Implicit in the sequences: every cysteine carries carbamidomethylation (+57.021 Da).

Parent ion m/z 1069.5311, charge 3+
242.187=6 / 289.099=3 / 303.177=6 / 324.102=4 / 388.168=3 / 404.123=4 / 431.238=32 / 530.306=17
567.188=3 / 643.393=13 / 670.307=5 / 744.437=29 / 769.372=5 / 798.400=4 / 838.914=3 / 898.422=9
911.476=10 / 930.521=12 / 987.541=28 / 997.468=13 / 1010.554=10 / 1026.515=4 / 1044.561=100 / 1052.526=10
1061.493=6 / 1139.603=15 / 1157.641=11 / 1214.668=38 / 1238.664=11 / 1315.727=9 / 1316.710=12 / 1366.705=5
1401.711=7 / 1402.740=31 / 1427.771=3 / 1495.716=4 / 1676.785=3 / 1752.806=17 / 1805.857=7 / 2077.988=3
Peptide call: IKPAGSEEVVEVYCDQSTGLGGWTLVQQR
Chance of being right: 99%
Intensity explained: 79%; Taxon: Danio rerio; Neutral mass: 3205.571 Da; Order not fixed by the main ion series: I1-K2, P3-V9, C14-D15, Q28-R29
Marked peaks:
242.187=6 = b2 / 289.099=3 = ? / 303.177=6 = y2 / 324.102=4 = internal-YC / 388.168=3 = ? / 404.123=4 = internal-CDQ / 431.238=32 = y3 / 530.306=17 = y4
567.188=3 = internal-YCDQ / 643.393=13 = y5 / 670.307=5 = ? / 744.437=29 = y6 / 769.372=5 = ? / 798.400=4 = ? / 838.914=3 = ? / 898.422=9 = ?
911.476=10 = b9 / 930.521=12 = y7 / 987.541=28 = y8 / 997.468=13 = ? / 1010.554=10 = b10 / 1026.515=4 = ? / 1044.561=100 = y9 / 1052.526=10 = ?
1061.493=6 = ? / 1139.603=15 = b11 / 1157.641=11 = y10 / 1214.668=38 = y11 / 1238.664=11 = b12 / 1315.727=9 = y12 / 1316.710=12 = ? / 1366.705=5 = ?
1401.711=7 = b13 / 1402.740=31 = y13 / 1427.771=3 = ? / 1495.716=4 = ? / 1676.785=3 = b15 / 1752.806=17 = ? / 1805.857=7 = y16 / 2077.988=3 = ?

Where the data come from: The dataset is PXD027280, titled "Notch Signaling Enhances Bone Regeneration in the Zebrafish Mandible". The sample material stems from Danio rerio. The sample: material: regenerating mandible tissue. The sample was digested using trypsin. Measured on Q Exactive HF. The peak lists were processed by MaxQuant, which moves fragments of known charge to their 1+ m/z.